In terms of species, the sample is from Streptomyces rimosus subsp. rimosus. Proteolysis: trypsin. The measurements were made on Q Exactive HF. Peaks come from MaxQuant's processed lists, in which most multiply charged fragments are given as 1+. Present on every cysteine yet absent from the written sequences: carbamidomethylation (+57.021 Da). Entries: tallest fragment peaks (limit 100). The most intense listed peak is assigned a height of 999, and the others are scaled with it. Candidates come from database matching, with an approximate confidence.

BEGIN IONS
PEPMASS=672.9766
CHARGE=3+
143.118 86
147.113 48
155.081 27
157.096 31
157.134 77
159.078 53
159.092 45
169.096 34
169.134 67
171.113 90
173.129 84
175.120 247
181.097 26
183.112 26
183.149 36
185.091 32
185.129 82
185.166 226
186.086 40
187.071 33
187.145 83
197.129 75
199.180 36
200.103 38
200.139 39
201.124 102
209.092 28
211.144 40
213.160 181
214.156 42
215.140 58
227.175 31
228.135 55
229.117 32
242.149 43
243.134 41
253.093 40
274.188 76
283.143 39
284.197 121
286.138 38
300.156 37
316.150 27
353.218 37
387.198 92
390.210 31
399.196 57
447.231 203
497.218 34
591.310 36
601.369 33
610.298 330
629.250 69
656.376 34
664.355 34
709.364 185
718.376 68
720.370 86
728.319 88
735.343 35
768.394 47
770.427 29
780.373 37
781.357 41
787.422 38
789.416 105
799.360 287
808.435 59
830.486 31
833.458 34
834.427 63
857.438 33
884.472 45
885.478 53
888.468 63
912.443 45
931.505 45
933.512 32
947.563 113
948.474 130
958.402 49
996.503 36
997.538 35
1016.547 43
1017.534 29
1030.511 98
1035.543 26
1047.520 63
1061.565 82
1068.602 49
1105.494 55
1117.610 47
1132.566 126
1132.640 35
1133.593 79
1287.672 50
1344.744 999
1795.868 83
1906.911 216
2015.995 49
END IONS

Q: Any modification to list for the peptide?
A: Nope.

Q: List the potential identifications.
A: {"MDIHLSTCFIAVDDHDK": "99%"}

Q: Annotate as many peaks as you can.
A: 147.113 y1, 399.196 y3, 200.103 y3 2+, 629.250 y5, 728.319 y6, 799.360 y7, 912.443 y8, 497.218 b4, 610.298 b5, 958.402 b8, 1105.494 b9, 781.357 y7-H2O, 780.373 b7-H2O

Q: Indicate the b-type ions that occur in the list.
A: b4, b5, b8 and b9.

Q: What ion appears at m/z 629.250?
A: The peak at m/z 629.250 belongs to y5, i.e. the last 5 residues (DDHDK), charge 1+.

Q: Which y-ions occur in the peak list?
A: y1, y3, y5, y6, y7 and y8.